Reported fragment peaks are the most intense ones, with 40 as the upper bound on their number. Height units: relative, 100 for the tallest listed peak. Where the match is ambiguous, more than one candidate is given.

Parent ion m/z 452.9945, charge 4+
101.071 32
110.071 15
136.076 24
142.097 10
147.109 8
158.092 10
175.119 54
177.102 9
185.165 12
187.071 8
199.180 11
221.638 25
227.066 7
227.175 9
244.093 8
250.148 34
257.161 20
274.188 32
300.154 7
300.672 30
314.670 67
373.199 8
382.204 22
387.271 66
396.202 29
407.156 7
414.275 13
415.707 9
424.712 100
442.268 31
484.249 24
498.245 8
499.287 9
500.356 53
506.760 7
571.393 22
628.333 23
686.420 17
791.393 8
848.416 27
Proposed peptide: [iTRAQ8plex]-HGEYGFQN[Deamidated]ALIVR
Est. probability: 98%
Molecular formula: C75[13C]7H125N22[15N]O23
Calculated monoisotopic mass: 1807.9524 Da
Precursor error: -1.9 ppm
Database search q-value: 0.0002
Neutral mass: 1807.949 Da
Order not shown by the fragments: none
Fragment ions:
101.071 32 imm(Q)
110.071 15 imm(H)
136.076 24 imm(Y)
142.097 10 unassigned
147.109 8 unassigned
158.092 10 y1-NH3
175.119 54 y1
177.102 9 unassigned
185.165 12 unassigned
187.071 8 internal GE
199.180 11 internal LI-CO
221.638 25 b1++
227.066 7 unassigned
227.175 9 internal LI
244.093 8 internal QN[Deamidated]
250.148 34 b2++
257.161 20 y2-NH3
274.188 32 y2
300.154 7 internal N[Deamidated]AL
300.672 30 unassigned
314.670 67 b3++
373.199 8 unassigned
382.204 22 unassigned
387.271 66 y3
396.202 29 b4++
407.156 7 internal GEYG
414.275 13 a1
415.707 9 b5-H2O++
424.712 100 b5++
442.268 31 b1
484.249 24 unassigned
498.245 8 b6++
499.287 9 b2
500.356 53 y4
506.760 7 unassigned
571.393 22 y5
628.333 23 b3
686.420 17 y6
791.393 8 b4
848.416 27 b5

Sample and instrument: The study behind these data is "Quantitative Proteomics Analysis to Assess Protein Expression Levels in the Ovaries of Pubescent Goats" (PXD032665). Species: Capra hircus. Sample conditions: strain: Anhui white goat; material: ovary; itraq mix: prepubertal and pubertal ovaries. Protease: trypsin. Note that the instrument was Q Exactive HF.